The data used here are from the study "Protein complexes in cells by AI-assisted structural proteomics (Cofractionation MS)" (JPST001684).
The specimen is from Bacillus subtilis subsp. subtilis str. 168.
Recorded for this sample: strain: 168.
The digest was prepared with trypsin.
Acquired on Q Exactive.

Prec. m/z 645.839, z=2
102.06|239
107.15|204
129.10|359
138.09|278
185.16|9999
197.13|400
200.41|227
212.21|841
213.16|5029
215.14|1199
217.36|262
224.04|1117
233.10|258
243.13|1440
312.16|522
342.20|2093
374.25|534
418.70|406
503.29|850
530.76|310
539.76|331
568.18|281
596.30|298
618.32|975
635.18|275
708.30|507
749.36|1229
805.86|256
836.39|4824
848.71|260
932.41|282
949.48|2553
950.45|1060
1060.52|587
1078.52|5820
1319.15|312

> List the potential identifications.
VIELSMDEARK (0.99)

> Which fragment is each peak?
374.25 (y3+) | 503.29 (y4+) | 618.32 (y5+) | 749.36 (y6+) | 836.39 (y7+) | 418.70 (y7++) | 949.48 (y8+) | 1078.52 (y9+) | 539.76 (y9++) | 596.30 (y10++) | 213.16 (b2+) | 342.20 (b3+) | 129.10 (y1-H2O+) | 1060.52 (y9-H2O+) | 530.76 (y9-H2O++) | 185.16 (a2+) | 215.14 (internal IE-CO) | 243.13 (internal IE) | 102.06 (E immonium)

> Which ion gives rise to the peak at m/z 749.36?
Peak at m/z 749.36, assigned y6+: the last 6 residues (MDEARK), charge 1+.

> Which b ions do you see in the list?
b2 and b3.

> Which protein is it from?
Negative regulator of genetic competence ClpC/MecB (clpC, P37571), residues 87 to 97.

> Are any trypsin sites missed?
Yes, 1: after R10.